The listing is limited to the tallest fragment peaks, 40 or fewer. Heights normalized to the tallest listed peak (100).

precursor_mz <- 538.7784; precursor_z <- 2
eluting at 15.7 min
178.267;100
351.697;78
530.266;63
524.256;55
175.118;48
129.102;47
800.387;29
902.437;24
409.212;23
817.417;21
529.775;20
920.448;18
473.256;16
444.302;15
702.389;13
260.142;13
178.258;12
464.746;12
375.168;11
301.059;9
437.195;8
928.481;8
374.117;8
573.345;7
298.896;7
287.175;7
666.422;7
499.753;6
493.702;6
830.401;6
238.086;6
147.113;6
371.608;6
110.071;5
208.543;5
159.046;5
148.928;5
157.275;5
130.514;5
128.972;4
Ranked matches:
1) MKDEELRR (prob. 99%)
Modifications: none; Molecular formula: C43H77N15O15S; Calculated mass: 1075.5444 Da; Precursor mass error: -2.0 ppm; Bond coverage: 6 of 7; Protein: Septin (A0A2I3ND30); Protein positions: 356-363; Precursor neutral mass: 1075.542 Da
Assignments:
178.267;100 n/a
351.697;78 y5++
530.266;63 p-NH3++
524.256;55 n/a
175.118;48 y1
129.102;47 n/a
800.387;29 y6-NH3
902.437;24 b7
409.212;23 y6++
817.417;21 y6
529.775;20 p-H2O++
920.448;18 n/a
473.256;16 y7++
444.302;15 y3
702.389;13 y5
260.142;13 b2
178.258;12 n/a
464.746;12 y7-NH3++
375.168;11 b3
301.059;9 n/a
437.195;8 n/a
928.481;8 y7-NH3
374.117;8 internal-DEE
573.345;7 y4
298.896;7 n/a
287.175;7 y4++
666.422;7 n/a
499.753;6 n/a
493.702;6 n/a
830.401;6 n/a
238.086;6 n/a
147.113;6 n/a
371.608;6 n/a
110.071;5 n/a
208.543;5 n/a
159.046;5 n/a
148.928;5 n/a
157.275;5 n/a
130.514;5 n/a
128.972;4 n/a

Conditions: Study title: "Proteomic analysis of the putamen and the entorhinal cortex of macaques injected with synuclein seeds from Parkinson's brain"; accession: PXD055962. Putamen and entorhinal cortex patches lysed in RIPA; 5 µg protein short SDS-PAGE, in-gel trypsin digestion, peptide extraction; label-free LC-MS/MS on Orbitrap Fusion Lumos. Experimental condition: organism: Papio (baboon). The proteins had been digested by trypsin. MS2 spectra: HCD, acquired on Orbitrap Fusion Lumos.